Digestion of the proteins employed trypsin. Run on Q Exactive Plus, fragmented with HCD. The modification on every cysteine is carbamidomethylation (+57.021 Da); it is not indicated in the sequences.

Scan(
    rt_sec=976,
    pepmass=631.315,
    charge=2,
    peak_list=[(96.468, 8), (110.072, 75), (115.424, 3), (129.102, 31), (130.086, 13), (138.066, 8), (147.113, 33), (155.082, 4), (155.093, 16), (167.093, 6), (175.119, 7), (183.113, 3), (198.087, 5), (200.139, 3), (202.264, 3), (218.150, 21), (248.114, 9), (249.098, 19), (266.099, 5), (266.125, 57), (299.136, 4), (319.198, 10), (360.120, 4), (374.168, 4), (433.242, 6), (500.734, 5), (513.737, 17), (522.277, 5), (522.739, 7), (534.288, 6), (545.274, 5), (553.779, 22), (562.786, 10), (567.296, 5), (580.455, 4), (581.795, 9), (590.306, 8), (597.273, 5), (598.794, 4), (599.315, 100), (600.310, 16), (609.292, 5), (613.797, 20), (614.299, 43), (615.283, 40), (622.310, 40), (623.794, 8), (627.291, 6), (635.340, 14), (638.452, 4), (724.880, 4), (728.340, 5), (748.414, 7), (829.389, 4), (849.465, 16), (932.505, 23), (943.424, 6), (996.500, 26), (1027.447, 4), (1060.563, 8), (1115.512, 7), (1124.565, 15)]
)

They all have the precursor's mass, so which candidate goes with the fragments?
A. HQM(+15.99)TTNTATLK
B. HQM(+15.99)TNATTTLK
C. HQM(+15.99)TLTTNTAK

C, sequence HQM(+15.99)TLTTNTAK.

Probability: 99%
Fragment annotation: 110.07 -> immonium H; 129.10 -> y1-H2O; 130.09 -> y1-NH3; 147.11 -> y1; 200.14 -> y2-H2O; 218.15 -> y2; 248.11 -> b2-H2O; 249.10 -> b2-NH3; 266.13 -> b2; 319.20 -> y3; 433.24 -> y4; 513.74 -> b9-H2O²⁺; 522.74 -> b9²⁺; 534.29 -> y5; 553.78 -> y10-H2O²⁺; 562.79 -> y10²⁺; 599.32 -> parent-CH4SO²⁺; 622.31 -> parent-H2O²⁺; 627.29 -> b5; 635.34 -> y6; 728.34 -> b6; 748.41 -> y7; 829.39 -> b7; 849.47 -> y8; 932.51 -> y9-CH4SO; 943.42 -> b8; 996.50 -> y9; 1027.45 -> b9-NH3; 1060.56 -> y10-CH4SO; 1115.51 -> b10; 1124.57 -> y10